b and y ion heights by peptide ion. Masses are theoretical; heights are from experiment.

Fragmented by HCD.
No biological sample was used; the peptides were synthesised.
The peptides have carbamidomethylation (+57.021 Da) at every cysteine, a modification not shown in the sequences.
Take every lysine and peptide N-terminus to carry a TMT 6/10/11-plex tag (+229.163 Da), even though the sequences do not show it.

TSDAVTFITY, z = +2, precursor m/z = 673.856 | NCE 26
182.081 19 y1+
283.129 43 y2+
396.213 6 y3+
533.277 7 b3+
604.314 4 b4+
703.382 35 b5+
804.430 53 b6+
951.498 100 b7+
1064.583 66 b8+
1165.630 6 b9+

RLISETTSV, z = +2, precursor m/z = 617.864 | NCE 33
118.086 12 y1+
205.118 67 y2+
306.166 11 y3+
350.239 5 b4++
386.271 6 b1+
407.214 3 y4+
414.761 40 b5++
465.285 38 b6++
499.355 3 b2+
515.808 88 b7++
559.324 100 b8++
612.439 8 b3+
623.288 1 y6+
699.471 2 b4+
828.514 9 b5+
929.562 9 b6+
1030.609 10 b7+
1117.641 4 b8+

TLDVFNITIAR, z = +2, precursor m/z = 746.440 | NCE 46
175.119 49 y1+
246.156 10 y2+
287.190 14 y5++
331.218 26 b1+
359.240 6 y3+
444.302 10 b2+
460.288 6 y4+
559.329 100 b3+
573.372 4 y5+
658.397 47 b4+
687.415 3 y6+
805.466 22 b5+
834.483 4 y7+
919.509 23 b6+
933.552 15 y8+
1032.593 2 b7+
1048.579 3 y9+
1161.663 2 y10+

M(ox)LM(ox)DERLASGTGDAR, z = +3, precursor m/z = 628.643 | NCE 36
175.119 8 y1+
246.156 100 y2+
377.206 2 b1+
502.268 5 y10++
566.789 52 y11++
576.274 2 y6+
663.306 4 y7+
734.343 4 y8+
752.352 2 b4+
819.887 2 b13++
847.427 2 y9+

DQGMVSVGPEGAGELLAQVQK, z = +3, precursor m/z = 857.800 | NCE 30
376.276 40 y1+
504.334 100 y2+
603.403 59 y3+
661.318 20 b4+
731.461 50 y4+
760.386 61 b5+
784.946 6 y13++
802.498 79 y5+
847.418 26 b6+
915.582 34 y6+
946.487 78 b7+
1003.508 38 b8+
1028.667 14 y7+
1214.731 12 y9+
1229.603 12 b10+
1286.625 9 b11+
1357.662 11 b12+
1543.726 8 b14+

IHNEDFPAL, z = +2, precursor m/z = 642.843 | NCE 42
132.102 4 y1+
203.139 13 y2+
300.192 33 y3+
343.254 52 b1+
362.203 33 b4++
419.716 100 b5++
447.260 1 y4+
480.313 57 b2+
493.251 3 b6++
541.777 1 b7++
594.356 13 b3+
723.399 8 b4+
838.426 50 b5+
985.494 5 b6+

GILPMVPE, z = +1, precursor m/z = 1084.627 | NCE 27
245.113 5 y2+
287.192 1 b1+
400.276 13 b2+
513.360 62 b3+
572.275 6 y5+
610.413 2 b4+
685.359 3 y6+
741.453 31 b5+
840.521 100 b6+

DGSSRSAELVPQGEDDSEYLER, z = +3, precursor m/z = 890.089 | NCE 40
175.119 59 y1+
304.162 9 y2+
345.197 18 b1+
366.696 11 b5++
402.219 6 b2+
410.212 6 b6++
417.246 8 y3+
445.730 8 b7++
489.251 10 b3+
510.251 100 b8++
566.793 35 b9++
576.283 7 b4+
580.309 24 y4+
616.328 26 b10++
664.854 3 b11++
709.352 4 y5+
719.310 3 y12++
728.883 5 b12++
732.384 2 b5+
757.394 2 b13++
796.384 38 y6+
819.416 1 b6+
821.915 1 b14++
879.429 3 b15++
911.411 16 y7+
936.942 5 b16++
1019.496 17 b8+
1026.438 6 y8+
1044.980 2 b18++
1132.580 9 b9+
1155.480 2 y9+
1162.536 2 y21++
1212.501 13 y10+
1231.648 6 b10+
1340.560 2 y11+
1437.613 15 y12+
1536.681 1 y13+

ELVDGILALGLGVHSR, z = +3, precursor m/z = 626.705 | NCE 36
175.119 4 y1+
200.109 2 y3++
262.151 5 y2+
278.154 3 y5++
334.696 4 y6++
359.213 5 b1+
363.206 8 y7++
399.210 9 y3+
419.748 8 y8++
455.267 2 y9++
472.297 9 b2+
498.278 6 y4+
511.809 2 y10++
555.300 36 y5+
571.365 11 b3+
668.384 16 y6+
686.392 17 b4+
725.405 86 y7+
743.414 95 b5+
838.489 42 y8+
856.498 100 b6+
909.526 38 y9+
969.582 18 b7+
1022.611 12 y10+
1040.619 20 b8+
1153.703 1 b9+
1210.724 3 b10+

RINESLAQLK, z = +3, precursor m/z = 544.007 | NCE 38
193.639 5 b1++
245.184 3 y2++
307.203 7 b3++
309.213 2 y3++
344.731 1 y4++
371.724 27 b4++
376.276 100 y1+
386.271 5 b1+
415.240 68 b5++
471.782 54 b6++
489.360 88 y2+
499.355 3 b2+
507.301 52 b7++
571.330 51 b8++
613.398 2 b3+
617.418 43 y3+
627.872 8 b9++
688.456 40 y4+
742.441 5 b4+
801.540 6 y5+
829.473 11 b5+
888.572 4 y6+
942.557 9 b6+
1013.594 11 b7+
1141.653 7 b8+
1254.737 2 b9+